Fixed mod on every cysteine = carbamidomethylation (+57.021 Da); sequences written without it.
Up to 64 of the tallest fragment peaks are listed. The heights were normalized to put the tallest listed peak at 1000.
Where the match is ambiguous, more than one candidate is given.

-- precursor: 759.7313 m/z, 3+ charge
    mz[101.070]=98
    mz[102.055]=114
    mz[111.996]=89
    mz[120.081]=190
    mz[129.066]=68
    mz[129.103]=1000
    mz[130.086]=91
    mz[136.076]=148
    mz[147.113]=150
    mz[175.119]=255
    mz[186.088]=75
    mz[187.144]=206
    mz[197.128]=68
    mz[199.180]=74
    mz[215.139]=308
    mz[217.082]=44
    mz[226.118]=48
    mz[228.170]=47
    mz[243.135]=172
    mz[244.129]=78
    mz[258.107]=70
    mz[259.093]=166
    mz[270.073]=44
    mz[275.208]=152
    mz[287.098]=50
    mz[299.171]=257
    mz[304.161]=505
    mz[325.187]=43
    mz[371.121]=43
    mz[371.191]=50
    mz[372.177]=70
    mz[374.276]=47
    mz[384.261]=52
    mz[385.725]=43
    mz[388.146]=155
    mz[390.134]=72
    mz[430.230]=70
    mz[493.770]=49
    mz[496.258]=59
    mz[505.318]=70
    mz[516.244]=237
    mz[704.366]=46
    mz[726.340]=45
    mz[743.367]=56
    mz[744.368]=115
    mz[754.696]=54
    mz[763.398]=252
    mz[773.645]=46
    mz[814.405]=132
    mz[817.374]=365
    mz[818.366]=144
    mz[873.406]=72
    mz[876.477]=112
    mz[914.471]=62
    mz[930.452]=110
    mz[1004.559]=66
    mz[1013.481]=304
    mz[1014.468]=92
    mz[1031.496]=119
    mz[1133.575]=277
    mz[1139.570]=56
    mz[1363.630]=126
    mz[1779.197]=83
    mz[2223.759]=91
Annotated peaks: y1 147.113, y2 275.208, y3 374.276, y4 505.318, y6 763.398, y7 876.477, y8 1004.559, y9 1133.575, b2 244.129, b4 430.230, b8 817.374, b9 930.452, b10 1031.496, b10 2+ 516.244, y1-H2O 129.103, y1-NH3 130.086, y8-H2O 2+ 493.770, b2-H2O 226.118, b10-H2O 1013.481, b10-NH3 1014.468, int. GND 287.098, int. IEQ 371.191, int. IEE 372.177, int. TGND 388.146, int. EEM 390.134, Imm-Q 101.070, Imm-E 102.055
Proposed peptides:
1) KDSVTGNDLTIEQIEEMVKK - 99%
Chemical formula: C96H165N25O36S
Calculated monoisotopic mass: 2276.1570 Da
Precursor mass error: +6.6 ppm
Share of listed intensity explained: 51%
Cleavages seen: 13 of 19
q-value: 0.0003
Source protein: Thioredoxin (trxA, S5ZZK6)
Residues whose order the peaks leave open: K1-D2, S3-V4, T5-D8

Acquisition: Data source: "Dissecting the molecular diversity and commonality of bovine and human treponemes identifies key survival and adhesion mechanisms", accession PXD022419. Sample details: organism: Treponema pedis; material: cell pellet. Proteins were digested with trypsin. Mass spectrometer: Q Exactive.